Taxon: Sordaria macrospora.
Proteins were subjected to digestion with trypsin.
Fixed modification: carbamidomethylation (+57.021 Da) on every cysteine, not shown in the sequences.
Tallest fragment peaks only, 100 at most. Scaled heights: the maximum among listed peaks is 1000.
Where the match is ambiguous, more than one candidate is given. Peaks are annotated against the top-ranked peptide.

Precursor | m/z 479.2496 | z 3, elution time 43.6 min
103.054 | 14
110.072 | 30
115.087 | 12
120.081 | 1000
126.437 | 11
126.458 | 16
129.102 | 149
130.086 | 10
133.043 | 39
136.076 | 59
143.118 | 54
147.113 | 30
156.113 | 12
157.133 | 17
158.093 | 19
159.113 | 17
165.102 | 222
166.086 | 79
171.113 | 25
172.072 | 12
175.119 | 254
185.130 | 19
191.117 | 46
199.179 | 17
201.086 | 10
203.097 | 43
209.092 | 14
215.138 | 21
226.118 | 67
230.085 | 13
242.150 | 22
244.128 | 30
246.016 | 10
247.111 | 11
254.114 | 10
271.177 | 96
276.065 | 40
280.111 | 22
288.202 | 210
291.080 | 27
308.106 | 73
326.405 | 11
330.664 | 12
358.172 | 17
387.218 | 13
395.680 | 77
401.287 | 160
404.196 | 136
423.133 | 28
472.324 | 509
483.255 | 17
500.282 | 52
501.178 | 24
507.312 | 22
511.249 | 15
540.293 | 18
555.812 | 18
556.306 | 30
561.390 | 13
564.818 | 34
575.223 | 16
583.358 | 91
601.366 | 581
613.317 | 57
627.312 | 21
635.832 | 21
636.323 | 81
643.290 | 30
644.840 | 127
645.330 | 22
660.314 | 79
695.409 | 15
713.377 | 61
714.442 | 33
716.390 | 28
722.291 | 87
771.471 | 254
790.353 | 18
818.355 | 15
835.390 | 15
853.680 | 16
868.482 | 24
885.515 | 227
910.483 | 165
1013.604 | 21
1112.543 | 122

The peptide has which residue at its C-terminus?
R (arginine).

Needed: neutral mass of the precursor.
1434.727 Da, obtained as 3 × (m/z − 1.00728).

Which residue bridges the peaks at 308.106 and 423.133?
Subtraction gives 115.027, which matches the residue mass of aspartate (D) (115.027).

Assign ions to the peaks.
175.119 y1
288.202 y2
401.287 y3
472.324 y4
601.366 y5
714.442 y6
771.471 y7
885.515 y8
1013.604 y9
507.312 y9(2+)
564.818 y10(2+)
644.840 y11(2+)
308.106 b2
423.133 b3
722.291 b6
158.093 y1-NH3
271.177 y2-NH3
583.358 y5-H2O
868.482 y8-NH3
555.812 y10-H2O(2+)
556.306 y10-NH3(2+)
635.832 y11-H2O(2+)
636.323 y11-NH3(2+)
818.355 b7-NH3
280.111 a2
143.118 internal GL-CO
157.133 internal AI-CO
171.113 internal GL
172.072 internal NG
185.130 internal AI
201.086 internal EA
244.128 internal DK
276.065 internal CD
358.172 internal DKN
120.081 immonium F
133.043 immonium C(cam)

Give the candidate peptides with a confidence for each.
FCDKNGLEAIIR
P(correct): 99%